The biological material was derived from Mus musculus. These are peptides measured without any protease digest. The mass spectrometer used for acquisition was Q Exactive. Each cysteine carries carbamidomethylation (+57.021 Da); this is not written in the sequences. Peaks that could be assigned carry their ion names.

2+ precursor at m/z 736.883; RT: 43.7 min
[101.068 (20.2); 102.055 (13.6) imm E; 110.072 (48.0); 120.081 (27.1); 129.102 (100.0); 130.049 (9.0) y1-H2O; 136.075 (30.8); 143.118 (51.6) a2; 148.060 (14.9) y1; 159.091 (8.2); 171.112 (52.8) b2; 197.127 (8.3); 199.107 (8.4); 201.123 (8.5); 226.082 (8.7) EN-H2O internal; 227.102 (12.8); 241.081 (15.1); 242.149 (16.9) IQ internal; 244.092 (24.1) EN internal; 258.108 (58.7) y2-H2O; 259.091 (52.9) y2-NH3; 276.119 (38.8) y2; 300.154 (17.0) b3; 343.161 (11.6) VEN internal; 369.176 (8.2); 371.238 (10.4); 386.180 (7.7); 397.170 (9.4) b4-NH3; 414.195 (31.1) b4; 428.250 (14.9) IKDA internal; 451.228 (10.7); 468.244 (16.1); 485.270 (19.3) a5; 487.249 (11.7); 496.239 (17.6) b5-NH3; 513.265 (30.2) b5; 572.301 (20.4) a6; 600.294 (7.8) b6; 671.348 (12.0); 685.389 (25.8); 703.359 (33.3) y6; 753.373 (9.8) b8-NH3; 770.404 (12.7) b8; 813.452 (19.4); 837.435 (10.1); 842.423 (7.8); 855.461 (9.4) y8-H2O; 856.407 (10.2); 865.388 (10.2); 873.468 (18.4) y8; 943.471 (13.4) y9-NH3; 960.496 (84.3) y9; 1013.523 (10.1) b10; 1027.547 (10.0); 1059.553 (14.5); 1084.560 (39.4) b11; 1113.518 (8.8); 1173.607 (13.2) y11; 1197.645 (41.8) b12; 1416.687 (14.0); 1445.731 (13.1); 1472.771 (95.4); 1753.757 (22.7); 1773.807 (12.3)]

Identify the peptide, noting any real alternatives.
AVENVSGIKDAIQE (prob. 0.99)

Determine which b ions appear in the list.
b2, b3, b4, b5, b6, b8, b10, b11 and b12.

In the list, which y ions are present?
y1, y2, y6, y8, y9 and y11.

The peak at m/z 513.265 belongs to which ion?
You are looking at b5 at m/z 513.265, which corresponds to the first 5 residues (AVENV), charge 1+.

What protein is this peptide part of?
Vomeromodulin (Bpifb9a, Q80XI7), residues 216 to 229; number of other genes with the same peptide: 1.